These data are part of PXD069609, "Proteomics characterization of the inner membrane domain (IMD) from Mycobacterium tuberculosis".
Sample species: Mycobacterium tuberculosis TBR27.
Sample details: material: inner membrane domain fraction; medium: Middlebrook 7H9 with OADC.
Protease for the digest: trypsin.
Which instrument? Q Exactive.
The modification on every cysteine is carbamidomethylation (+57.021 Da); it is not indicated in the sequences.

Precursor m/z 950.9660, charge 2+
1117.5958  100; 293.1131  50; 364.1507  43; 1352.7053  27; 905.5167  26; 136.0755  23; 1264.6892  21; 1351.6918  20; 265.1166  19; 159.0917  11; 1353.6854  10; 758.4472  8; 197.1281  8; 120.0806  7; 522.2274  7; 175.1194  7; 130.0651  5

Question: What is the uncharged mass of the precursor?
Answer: Evaluating 2 × (m/z − 1.00728) gives 1899.917 Da.

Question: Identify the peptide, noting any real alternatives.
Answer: YEAWSFPDFATGVAALR (high)

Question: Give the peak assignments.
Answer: F immonium (120.0806); Y immonium (136.0755); W immonium (159.0917); y1 (175.1194); a2 (265.1166); b2 (293.1131); b3 (364.1507); y8 (758.4472); y9 (905.5167); y11 (1117.5958); y12 (1264.6892); y13 (1351.6918); y13 isotope (1352.7053)

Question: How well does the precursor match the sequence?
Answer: The error is +1.0 ppm, given a calculated m/z of 950.9651.

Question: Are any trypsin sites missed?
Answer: No, none.